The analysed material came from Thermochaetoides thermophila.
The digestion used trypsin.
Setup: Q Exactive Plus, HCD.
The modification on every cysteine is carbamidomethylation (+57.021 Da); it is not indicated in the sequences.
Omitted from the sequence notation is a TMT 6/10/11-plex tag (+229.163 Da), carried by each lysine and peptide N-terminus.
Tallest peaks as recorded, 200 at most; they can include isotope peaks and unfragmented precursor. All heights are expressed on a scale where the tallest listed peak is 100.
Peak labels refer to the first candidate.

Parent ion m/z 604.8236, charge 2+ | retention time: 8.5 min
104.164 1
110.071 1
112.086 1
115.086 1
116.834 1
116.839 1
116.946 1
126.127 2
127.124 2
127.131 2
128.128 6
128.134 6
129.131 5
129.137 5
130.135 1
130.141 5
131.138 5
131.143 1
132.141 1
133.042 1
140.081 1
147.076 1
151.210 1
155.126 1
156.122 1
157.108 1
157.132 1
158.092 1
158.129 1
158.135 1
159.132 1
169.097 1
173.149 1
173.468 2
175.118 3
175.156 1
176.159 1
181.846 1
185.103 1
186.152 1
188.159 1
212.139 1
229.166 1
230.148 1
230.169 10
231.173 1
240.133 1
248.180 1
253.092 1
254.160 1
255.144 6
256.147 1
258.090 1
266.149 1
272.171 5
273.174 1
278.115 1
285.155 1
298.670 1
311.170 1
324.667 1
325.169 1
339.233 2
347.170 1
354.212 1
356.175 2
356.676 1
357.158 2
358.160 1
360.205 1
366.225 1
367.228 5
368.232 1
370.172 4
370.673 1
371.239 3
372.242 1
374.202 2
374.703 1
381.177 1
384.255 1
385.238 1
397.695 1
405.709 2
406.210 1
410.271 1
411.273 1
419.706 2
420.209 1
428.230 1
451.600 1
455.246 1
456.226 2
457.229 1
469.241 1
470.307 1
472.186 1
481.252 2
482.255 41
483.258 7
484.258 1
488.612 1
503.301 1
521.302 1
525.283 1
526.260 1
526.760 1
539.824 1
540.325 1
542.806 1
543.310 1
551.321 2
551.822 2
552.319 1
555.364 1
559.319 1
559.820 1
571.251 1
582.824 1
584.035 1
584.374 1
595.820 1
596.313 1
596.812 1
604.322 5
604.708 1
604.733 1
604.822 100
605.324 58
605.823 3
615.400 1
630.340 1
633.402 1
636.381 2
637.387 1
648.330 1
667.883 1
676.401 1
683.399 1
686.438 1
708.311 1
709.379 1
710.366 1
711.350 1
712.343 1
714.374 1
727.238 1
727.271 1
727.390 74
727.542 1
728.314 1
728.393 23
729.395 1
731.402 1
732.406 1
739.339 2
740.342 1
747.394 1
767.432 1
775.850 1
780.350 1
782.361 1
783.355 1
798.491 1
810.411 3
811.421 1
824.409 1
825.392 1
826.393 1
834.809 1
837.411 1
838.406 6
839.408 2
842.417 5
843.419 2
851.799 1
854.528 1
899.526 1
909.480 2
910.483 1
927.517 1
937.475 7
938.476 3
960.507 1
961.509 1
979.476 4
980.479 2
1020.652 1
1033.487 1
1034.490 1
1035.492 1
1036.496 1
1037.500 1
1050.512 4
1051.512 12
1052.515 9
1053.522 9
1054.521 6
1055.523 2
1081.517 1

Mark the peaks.
175.118  y_1 +R
272.171  y_2 +P
371.239  y_3 +V
470.307  y_4 +V
630.340  y_5 +C
727.390  y_6 +P
842.417  y_7 +D
367.228  b_1 +H
482.255  b_2 +D
739.339  b_4 +PC
370.172  b_4^2
838.406  b_5 +V
419.706  b_5^2
937.475  b_6 +V
469.241  b_6^2
157.108  y_1-H2O
158.092  y_1-NH3
254.160  y_2-H2O
255.144  y_2-NH3
354.212  y_3-NH3
710.366  y_6-NH3
824.409  y_7-H2O
825.392  y_7-NH3
339.233  a_1
810.411  a_5
909.480  a_6
595.820  prec-H2O^2
596.313  prec-NH3^2
604.822  prec^2
258.090  int PC
357.158  int PCV
456.226  int PCVV
472.186  int DPCV
110.071  H immonium
112.086  R-NH3 immonium
133.042  C(cam) immonium
230.169  intact tag
126.127  tag reporter
127.124  tag reporter
127.131  tag reporter
128.128  tag reporter
128.134  tag reporter
129.131  tag reporter
129.137  tag reporter
130.135  tag reporter
130.141  tag reporter
131.138  tag reporter
131.143  tag reporter
132.141  tag reporter iso1
231.173  intact tag iso1
256.147  y_2-NH3 iso1
273.174  y_2 iso1
358.160  int PCV iso1
368.232  b_1 iso1
370.673  b_4^2 iso1
372.242  y_3 iso1
420.209  b_5^2 iso1
457.229  int PCVV iso1
483.258  b_2 iso1
484.258  b_2 iso2
596.812  prec-NH3^2 iso1
605.324  prec^2 iso1
605.823  prec^2 iso2
728.393  y_6 iso1
729.395  y_6 iso2
740.342  b_4 iso1
811.421  a_5 iso1
826.393  y_7-NH3 iso1
839.408  b_5 iso1
843.419  y_7 iso1
910.483  a_6 iso1
938.476  b_6 iso1

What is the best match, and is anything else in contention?
HDPCVVPR, 99%

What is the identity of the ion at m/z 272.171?
m/z 272.171 represents y_2, namely the last 2 residues (PR), charge 1+.